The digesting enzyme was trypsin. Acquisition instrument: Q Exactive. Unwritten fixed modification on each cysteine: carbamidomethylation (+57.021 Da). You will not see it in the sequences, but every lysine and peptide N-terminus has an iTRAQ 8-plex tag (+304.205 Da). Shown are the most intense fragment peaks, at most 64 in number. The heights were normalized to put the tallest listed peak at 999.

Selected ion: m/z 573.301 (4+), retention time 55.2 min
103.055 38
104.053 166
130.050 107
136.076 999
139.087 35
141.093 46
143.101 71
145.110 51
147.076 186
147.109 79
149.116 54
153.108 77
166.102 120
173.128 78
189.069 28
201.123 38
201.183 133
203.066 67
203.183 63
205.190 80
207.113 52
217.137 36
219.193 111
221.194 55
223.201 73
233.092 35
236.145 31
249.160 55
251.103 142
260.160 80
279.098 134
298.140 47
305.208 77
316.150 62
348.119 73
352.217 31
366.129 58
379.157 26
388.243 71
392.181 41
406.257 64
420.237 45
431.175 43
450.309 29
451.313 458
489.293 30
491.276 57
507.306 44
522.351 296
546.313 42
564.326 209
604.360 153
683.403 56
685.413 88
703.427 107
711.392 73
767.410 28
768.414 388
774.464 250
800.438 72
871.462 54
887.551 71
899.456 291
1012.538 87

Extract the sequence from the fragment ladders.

The precursor appears at m/z 573.301 with charge 4+; its neutral mass is 2289.175 Da.

From the C-terminus, the y series, with water plus one proton (19.018) as its origin:
y1 451.313: +432.295 = K(+304.21)
y2 522.351: +71.038 = A
y3 685.413: +163.062 = Y
y4 800.438: +115.025 = D
From the final y ion to the full peptide (MH+): 1489.74 = unidentified residues

Series: b; read from: N-terminus; start: a proton (1.007):
b1 406.257: +405.250 = T with the terminal +304.21
b2 507.306: +101.049 = T
b3 564.326: +57.020 = G
b4 711.392: +147.066 = F
b5 768.414: +57.022 = G
b6 899.456: +131.042 = M
b7 1012.538: +113.082 = L/I

Given the precursor mass, the b ion at 1012.538 and the y ion at 800.438 break bonds that are 478.21 apart: unidentified residues

From these steps alone: TTGFGML(478.21 Da)DYAK. L stands for leucine or isoleucine, which have the same mass.

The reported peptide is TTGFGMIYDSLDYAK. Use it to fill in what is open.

478.21 Da is YDSL, whose residues add up to 478.206.
The whole peptide comes to 2289.181 Da, against 2289.175 measured.

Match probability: 99%
Peak assignments: Imm-M = 104.053; Imm-Y = 136.076; internal SL-CO = 173.128; internal GM = 189.069; internal SL = 201.123; internal DS = 203.066; internal YD-CO = 251.103; internal YD = 279.098; tag ion = 305.208; internal DSL = 316.150; internal YDS-H2O = 348.119; internal YDS = 366.129; internal IYD = 392.181; b1 = 406.257; internal DSLD = 431.175; y1 = 451.313; b2-H2O = 489.293; b2 = 507.306; y2 = 522.351; b3-H2O = 546.313; b3 = 564.326; y3 = 685.413; b4 = 711.392; b5 = 768.414; y4 = 800.438; a6 = 871.462; b6 = 899.456; b7 = 1012.538